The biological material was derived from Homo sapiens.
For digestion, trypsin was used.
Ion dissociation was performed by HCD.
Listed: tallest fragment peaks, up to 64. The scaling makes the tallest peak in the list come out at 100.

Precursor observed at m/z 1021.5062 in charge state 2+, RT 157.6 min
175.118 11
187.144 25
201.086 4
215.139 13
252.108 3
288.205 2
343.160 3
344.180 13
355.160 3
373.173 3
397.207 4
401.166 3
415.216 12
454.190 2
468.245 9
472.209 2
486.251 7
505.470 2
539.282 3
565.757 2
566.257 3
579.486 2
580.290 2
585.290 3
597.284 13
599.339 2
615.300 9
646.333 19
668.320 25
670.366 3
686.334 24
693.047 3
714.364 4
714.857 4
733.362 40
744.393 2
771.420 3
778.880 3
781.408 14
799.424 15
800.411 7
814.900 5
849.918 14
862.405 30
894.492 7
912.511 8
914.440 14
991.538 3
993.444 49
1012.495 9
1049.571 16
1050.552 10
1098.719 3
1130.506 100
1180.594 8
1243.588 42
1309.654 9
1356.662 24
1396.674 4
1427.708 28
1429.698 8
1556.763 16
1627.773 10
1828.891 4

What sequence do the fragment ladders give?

The precursor sits at m/z 1021.5062 with charge 2+, so the neutral mass is 2040.998 Da.

y series | from C-terminus | start H2O + H+ (19.018):
y1 175.118: +156.100 = R
y2 288.205: +113.087 = L/I
y? 646.333: +358.128 = a gap, left open
y? 733.362: +87.029 = S
y? 862.405: +129.043 = E
y? 993.444: +131.039 = M
y? 1130.506: +137.062 = H
y? 1243.588: +113.082 = L/I
y? 1356.662: +113.074 = L/I
y? 1427.708: +71.046 = A
y? 1556.763: +129.055 = E
From the final y ion to the full peptide (MH+): 485.24 = a gap, left open

b ladder, starting at 1.007 for a proton, read from the N-terminus:
b2 215.139: +214.132 = perhaps L/I + T (order unknown)
b3 344.180: +129.041 = E
b4 415.216: +71.036 = A
b5 486.251: +71.035 = A
b6 615.300: +129.049 = E
b7 686.334: +71.034 = A
b8 799.424: +113.090 = L/I
b9 912.511: +113.087 = L/I
b10 1049.571: +137.060 = H
b11 1180.594: +131.023 = M
b12 1309.654: +129.060 = E
b13 1396.674: +87.020 = S

The steps fix [gap 214.132]EAAEALLHMES[gap 358.128]LR, where a mass stands for residues that they leave open. Mass does not tell L from I, so L stands for either.

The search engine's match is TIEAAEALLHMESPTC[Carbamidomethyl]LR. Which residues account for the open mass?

Gap 214.132 -> TI (214.132)
Gap 358.128 -> PTC[Carbamidomethyl] (358.131)
The peptide's calculated mass is 2040.997 Da.

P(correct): 99%
Annotated peaks: y(9) 1130.506 | y(8) 993.444 | y(10) 1243.588 | y(6) 733.362 | y(7) 862.405 | y(12) 1427.708 | b(7)-H2O 668.320 | a(2) 187.144 | y(11) 1356.662 | b(7) 686.334 | y(5) 646.333 | y(13) 1556.763 | b(10) 1049.571 | b(8) 799.424 | y(15)^2 849.918 | y(16)^2 914.440 | b(8)-H2O 781.408 | b(6)-H2O 597.284 | b(2) 215.139 | b(3) 344.180 | b(4) 415.216 | y(1) 175.118 | y(14) 1627.773 | b(6) 615.300 | b(5)-H2O 468.245 | b(12) 1309.654 | prec-H2O^2 1012.495 | b(11) 1180.594 | b(9) 912.511 | b(5) 486.251 | b(9)-H2O 894.492 | int. EA 201.086 | b(4)-H2O 397.207 | b(13) 1396.674 | y(12)^2 714.364 | int. EAAE 401.166 | a(8) 771.420 | y(9)^2 isotope 566.257 | int. AAEA 343.160 | y(13)^2 778.880 | y(9)^2 565.757 | y(2) 288.205